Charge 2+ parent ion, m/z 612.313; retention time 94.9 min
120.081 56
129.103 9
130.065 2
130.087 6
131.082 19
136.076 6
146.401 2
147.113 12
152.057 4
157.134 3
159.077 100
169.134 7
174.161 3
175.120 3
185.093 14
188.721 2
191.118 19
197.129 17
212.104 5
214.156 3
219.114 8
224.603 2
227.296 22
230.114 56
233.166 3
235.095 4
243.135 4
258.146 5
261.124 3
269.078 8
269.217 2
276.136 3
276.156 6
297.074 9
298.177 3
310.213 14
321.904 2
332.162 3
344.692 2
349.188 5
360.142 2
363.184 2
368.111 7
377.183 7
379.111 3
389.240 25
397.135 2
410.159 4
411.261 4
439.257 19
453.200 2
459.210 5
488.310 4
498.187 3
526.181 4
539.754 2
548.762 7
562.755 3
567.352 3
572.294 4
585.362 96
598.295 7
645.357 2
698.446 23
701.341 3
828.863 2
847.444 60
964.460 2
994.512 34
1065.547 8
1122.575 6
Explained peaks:
147.113: y1
276.156: y2
389.240: y3
488.310: y4
585.362: y5
698.446: y6
847.444: y7
994.512: y8
1065.547: y9
1122.575: y10
159.077: b2
230.114: b3
377.183: b4
526.181: b5
129.103: y1-H2O
130.087: y1-NH3
258.146: y2-H2O
567.352: y5-H2O
212.104: b3-H2O
131.082: a2
349.188: a4
498.187: a5
169.134: int(PV-CO)
191.118: int(AF-CO)
197.129: int(PV)
219.114: int(AF)
243.135: int(LE)
269.078: int(FC[Methylthio]-CO)
276.136: int(GAF)
297.074: int(FC[Methylthio])
310.213: int(IPV)
360.142: int(C[Methylthio]IP)
368.111: int(AFC[Methylthio])
410.159: int(FC[Methylthio]I)
439.257: int(PVLE)
459.210: int(C[Methylthio]IPV)
120.081: imm F
Candidates:
#1 TGAFC[Methylthio]IPVLEK - confident, 99%
Mods: methylthio (MMTS) blocking on C5; Cleavages seen: 10 of 10; Protein's organism: Arabidopsis thaliana; Neutral mass: 1222.611 Da

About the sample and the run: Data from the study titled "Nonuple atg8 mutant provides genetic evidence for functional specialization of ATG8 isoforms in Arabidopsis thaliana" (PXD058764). The sample originates from Arabidopsis thaliana. The sample: strain: Col-0; material: seedlings, 7-day-old; extract: streptavidin pull-down of biotinylated proteins, on-bead trypsin digest. The digesting enzyme was trypsin. Recorded with HCD fragmentation (instrument: Orbitrap Exploris 480).